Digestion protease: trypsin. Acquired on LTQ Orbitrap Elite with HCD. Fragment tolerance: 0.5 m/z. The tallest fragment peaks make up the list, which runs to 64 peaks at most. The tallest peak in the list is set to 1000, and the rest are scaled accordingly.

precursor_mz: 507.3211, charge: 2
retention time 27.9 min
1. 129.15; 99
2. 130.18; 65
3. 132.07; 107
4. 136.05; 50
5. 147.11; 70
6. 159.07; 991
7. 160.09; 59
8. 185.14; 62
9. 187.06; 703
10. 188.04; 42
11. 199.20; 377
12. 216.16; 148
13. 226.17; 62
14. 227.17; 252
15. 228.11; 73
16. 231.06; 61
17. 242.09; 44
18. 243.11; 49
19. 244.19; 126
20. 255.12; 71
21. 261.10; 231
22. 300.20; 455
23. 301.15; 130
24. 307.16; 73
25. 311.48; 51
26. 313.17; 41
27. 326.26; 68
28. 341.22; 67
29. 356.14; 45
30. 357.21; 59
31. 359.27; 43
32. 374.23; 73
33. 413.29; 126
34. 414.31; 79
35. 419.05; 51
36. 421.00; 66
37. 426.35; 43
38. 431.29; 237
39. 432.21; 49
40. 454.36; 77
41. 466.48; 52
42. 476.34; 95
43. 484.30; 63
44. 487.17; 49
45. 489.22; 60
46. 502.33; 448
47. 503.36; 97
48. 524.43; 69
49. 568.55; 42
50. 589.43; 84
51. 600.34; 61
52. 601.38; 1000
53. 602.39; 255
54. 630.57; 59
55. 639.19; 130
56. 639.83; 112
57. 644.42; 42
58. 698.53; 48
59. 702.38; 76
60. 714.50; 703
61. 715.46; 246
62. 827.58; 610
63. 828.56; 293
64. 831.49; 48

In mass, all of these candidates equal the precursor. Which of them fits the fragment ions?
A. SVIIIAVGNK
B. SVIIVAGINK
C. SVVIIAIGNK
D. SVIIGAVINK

B - SVIIVAGINK.

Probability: 0.99
Interpreted peaks: y1-H2O at 129.15, y1 at 147.11, a2 at 159.07, b2 at 187.06, y2-H2O at 243.11, y2-NH3 at 244.19, y2 at 261.10, b3 at 300.20, y3-NH3 at 357.21, y3 at 374.23, b4 at 413.29, y4 at 431.29, y4+i at 432.21, y5 at 502.33, y5+i at 503.36, y6 at 601.38, y6+i at 602.39, y7 at 714.50, y7+i at 715.46, y8 at 827.58, y8+i at 828.56